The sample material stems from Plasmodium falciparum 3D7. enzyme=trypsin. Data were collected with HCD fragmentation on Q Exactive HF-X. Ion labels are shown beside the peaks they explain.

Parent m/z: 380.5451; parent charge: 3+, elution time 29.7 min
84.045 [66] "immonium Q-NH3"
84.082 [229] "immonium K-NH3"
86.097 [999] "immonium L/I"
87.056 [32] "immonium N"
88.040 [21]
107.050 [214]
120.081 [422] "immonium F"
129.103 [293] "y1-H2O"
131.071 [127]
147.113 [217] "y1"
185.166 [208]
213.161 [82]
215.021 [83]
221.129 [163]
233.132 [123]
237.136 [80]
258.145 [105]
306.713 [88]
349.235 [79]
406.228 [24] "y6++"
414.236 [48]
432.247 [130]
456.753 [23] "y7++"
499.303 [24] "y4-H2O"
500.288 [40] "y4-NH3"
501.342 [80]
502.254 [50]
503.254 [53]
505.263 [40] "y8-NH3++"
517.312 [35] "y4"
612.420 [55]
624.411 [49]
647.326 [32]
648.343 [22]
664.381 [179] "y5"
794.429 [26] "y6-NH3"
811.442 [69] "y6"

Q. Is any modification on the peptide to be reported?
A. No modification to report.

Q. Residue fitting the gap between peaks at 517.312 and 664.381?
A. The gap comes to 147.069. The residue that fits is phenylalanine (F), residue mass 147.068.

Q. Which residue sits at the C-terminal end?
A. Lysine, K.

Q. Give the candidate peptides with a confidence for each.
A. LNTFFQNKK
Confidence: high, 99%

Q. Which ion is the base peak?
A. m/z 86.097 = immonium L/I; the immonium ion of leucine or isoleucine.